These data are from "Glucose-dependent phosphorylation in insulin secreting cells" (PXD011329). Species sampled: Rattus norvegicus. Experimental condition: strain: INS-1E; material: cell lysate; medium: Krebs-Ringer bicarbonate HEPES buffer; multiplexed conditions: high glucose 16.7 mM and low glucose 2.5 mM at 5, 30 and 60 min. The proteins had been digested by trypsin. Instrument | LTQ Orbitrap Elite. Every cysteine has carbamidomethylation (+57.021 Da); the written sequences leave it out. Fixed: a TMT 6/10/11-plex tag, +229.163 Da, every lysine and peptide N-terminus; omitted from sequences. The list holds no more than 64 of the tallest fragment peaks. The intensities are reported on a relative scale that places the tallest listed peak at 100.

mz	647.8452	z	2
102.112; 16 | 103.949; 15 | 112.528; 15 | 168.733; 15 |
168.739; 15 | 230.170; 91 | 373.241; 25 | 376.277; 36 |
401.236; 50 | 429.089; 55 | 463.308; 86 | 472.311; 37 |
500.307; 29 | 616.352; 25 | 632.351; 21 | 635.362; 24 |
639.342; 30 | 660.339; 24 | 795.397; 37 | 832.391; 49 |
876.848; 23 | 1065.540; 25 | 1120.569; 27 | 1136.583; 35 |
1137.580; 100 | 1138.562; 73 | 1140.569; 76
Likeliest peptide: GNVCGDSK - 0.99
Monoisotopic mass: 1293.6753 Da; Mass error: +0.4 ppm; Bond coverage: 5 of 7; Neutral mass: 1293.676 Da
Interpreted peaks: 376.277 is y1; 463.308 is y2; 635.362 is y4; 795.397 is y5; 401.236 is b2; 500.307 is b3; 660.339 is b4; 832.391 is b6; 373.241 is a2; 472.311 is a3; 639.342 is precursor-NH3^2; 230.170 is cleaved tag